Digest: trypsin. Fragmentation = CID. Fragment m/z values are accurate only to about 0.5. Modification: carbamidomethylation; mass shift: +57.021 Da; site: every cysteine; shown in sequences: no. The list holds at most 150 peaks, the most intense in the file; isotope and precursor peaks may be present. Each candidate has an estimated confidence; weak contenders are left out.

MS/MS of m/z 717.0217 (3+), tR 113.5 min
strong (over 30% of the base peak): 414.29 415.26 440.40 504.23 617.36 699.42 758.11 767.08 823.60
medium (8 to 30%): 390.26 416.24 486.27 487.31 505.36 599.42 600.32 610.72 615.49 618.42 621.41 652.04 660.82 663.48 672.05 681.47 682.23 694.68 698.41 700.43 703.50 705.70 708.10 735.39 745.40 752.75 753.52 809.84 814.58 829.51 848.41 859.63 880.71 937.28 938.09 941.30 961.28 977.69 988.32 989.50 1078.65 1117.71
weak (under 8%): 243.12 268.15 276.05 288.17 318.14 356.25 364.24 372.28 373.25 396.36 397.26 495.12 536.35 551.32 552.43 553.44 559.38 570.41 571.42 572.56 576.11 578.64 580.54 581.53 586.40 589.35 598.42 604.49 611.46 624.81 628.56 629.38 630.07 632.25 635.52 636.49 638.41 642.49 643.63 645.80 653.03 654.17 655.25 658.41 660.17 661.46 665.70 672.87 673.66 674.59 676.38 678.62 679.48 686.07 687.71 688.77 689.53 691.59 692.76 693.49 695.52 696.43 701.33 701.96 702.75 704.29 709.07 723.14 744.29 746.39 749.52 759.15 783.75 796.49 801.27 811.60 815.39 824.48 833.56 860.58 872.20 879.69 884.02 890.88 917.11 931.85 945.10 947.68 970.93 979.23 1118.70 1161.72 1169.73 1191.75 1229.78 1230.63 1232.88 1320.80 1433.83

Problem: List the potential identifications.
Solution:
1) HIISFFNEGDCLVLNNTR	99%

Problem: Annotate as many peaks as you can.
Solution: b3 (364.24), y3 (390.26), y7++ (415.26), y4 (504.23), y4 isotope (505.36), b5 (598.42), y5-H2O (599.42), y5-NH3 (600.32), y5 (617.36), y5 isotope (618.42), b11-H2O++ (652.04), b11++ (660.82), y6-H2O (698.41), y6-NH3 (699.42), y6-NH3 isotope (700.43), b6 (745.40), b6 isotope (746.39), b13-H2O++ (758.11), b13++ (767.08), b14-H2O++ (814.58), b14++ (823.60), y7 (829.51), b7 (859.63), b7 isotope (860.58), b15++ (880.71), b16++ (937.28), b17++ or b8 (988.32), y10 (1161.72)

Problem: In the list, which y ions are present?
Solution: y3, y4, y5, y7 and y10.

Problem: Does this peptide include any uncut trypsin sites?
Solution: Zero missed sites.

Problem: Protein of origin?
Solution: S-adenosylmethionine:tRNA ribosyltransferase-isomerase (queA, O32054), residues 45 to 62.

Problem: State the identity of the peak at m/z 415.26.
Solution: At m/z 415.26: y7++, corresponding to the last 7 residues (LVLNNTR), charge 2+.